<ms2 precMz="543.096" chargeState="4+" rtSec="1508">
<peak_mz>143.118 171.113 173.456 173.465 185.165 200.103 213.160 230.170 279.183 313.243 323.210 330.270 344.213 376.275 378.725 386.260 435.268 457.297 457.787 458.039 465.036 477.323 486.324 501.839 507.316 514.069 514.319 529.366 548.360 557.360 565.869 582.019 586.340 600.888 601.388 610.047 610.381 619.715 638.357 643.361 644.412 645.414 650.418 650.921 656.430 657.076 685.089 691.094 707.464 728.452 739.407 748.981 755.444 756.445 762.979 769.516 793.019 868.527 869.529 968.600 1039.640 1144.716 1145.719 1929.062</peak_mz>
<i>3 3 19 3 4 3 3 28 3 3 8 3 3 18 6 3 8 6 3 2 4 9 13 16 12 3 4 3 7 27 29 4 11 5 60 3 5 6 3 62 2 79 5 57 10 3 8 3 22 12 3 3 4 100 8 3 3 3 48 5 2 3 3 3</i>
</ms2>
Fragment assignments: 143.118: int GI-CO; 171.113: int GI; 185.165: int IV-CO; 200.103: int AQ; 213.160: int IV; 230.170: cleaved tag; 323.210: y(4)++; 344.213: b(1); 376.275: y(1); 457.297: b(2); 477.323: y(2); 486.324: int QK[TMT6plex]; 501.839: y(5)++; 548.360: y(3); 557.360: y(6)-NH3++; 565.869: y(6)++; 586.340: b(3); 601.388: y(7)++; 643.361: b(4); 645.414: y(4); 650.921: y(8)++; 656.430: int VAQK[TMT6plex]; 707.464: y(9)++; 728.452: a(5); 756.445: b(5); 762.979: b(10)++; 869.529: b(6); 968.600: b(7); 1039.640: b(8)
Candidate peptides:
#1 [TMT6plex]-NLEGIIVAQK[TMT6plex]PATK[TMT6plex] [0.99]
Modifications: a TMT 6/10/11-plex tag on the N-terminus, a TMT 6/10/11-plex tag on K10 and a TMT 6/10/11-plex tag on K14; Theoretical neutral mass: 2168.3501 Da; Explained intensity: 81%; Protein match: Transmembrane and coiled-coil domain-containing protein 2 (TMCO2, Q7Z6W1); Organism: Homo sapiens; Neutral mass: 2168.355 Da

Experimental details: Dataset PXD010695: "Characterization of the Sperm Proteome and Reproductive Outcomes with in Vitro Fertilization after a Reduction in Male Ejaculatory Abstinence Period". In terms of species, the sample is from Homo sapiens. Sample details: material: sperm from semen; clinical group: normal. Protease used: trypsin. Fragmentation was carried out by HCD, with Orbitrap Fusion as the instrument.